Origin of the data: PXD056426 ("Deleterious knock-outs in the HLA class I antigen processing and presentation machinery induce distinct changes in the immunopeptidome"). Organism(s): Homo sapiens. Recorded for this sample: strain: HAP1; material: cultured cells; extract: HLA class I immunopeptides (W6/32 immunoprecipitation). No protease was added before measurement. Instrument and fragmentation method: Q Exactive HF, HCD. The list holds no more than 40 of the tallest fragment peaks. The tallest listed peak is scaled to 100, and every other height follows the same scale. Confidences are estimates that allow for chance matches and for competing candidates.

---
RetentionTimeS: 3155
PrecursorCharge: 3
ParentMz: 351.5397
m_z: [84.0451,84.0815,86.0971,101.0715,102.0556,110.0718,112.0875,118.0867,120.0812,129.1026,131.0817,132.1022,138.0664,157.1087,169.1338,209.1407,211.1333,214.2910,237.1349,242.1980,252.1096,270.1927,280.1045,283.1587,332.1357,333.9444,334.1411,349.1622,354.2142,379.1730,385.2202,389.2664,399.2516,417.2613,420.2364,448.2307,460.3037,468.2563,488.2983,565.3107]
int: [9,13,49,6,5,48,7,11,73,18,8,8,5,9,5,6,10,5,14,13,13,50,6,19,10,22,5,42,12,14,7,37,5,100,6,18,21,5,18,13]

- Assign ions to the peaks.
  118.0867 → y1 +V
354.2142 → y3 +HV
468.2563 → y4 +N
565.3107 → y5 +P
283.1587 → y5 2+
270.1927 → b2 +RI
417.2613 → b3 +F
488.2983 → b4 +A
399.2516 → b3-H2O
242.1980 → a2
389.2664 → a3
460.3037 → a4
209.1407 → internal-HV-CO
237.1349 → internal-HV
252.1096 → internal-NH
349.1622 → internal-PNH
448.2307 → internal-PNHV
86.0971 → immonium L/I
110.0718 → immonium H
112.0875 → immonium R-NH3
120.0812 → immonium F

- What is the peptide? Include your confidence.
  RIFAPNHVV (firm)

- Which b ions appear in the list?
  b2, b3 and b4.